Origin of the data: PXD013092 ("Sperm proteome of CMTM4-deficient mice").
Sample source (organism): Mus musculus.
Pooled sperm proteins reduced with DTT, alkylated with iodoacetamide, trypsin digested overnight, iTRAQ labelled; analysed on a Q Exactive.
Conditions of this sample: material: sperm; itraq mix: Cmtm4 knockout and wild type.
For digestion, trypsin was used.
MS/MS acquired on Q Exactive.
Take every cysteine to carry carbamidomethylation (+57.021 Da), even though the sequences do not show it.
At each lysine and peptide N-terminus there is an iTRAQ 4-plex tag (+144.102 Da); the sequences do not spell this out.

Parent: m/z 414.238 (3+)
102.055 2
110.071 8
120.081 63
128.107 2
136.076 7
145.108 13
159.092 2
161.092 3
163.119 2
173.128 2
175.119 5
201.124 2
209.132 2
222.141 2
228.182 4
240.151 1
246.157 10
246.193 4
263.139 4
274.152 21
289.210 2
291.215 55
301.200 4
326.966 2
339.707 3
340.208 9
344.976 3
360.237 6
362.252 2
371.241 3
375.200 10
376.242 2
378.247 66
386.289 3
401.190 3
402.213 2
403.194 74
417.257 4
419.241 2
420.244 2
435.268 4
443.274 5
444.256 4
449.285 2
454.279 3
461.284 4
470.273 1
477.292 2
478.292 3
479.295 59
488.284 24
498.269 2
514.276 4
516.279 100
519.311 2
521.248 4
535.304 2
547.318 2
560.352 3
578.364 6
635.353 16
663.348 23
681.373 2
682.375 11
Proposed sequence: EELFVTSK (very strong)
Modified residues: only the fixed ones
Chemical formula: C51[13C]6H93N11[15N]2O17
Calculated mass: 1239.6954 Da
Share of listed intensity explained: 80%
Cleavages seen: 7 of 7
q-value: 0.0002
Neutral mass: 1239.692 Da
Order not fixed by the main ion series: none
Peaks accounted for: 291.215 (y1) | 378.247 (y2) | 479.295 (y3) | 240.151 (y3(2+)) | 578.364 (y4) | 274.152 (b1) | 403.194 (b2) | 516.279 (b3) | 663.348 (b4) | 360.237 (y2-H2O) | 461.284 (y3-H2O) | 560.352 (y4-H2O) | 498.269 (b3-H2O) | 246.157 (a1) | 375.200 (a2) | 488.284 (a3) | 635.353 (a4) | 173.128 (internal VT-CO) | 201.124 (internal VT) | 102.055 (Imm-E) | 120.081 (Imm-F) | 145.108 (tag ion)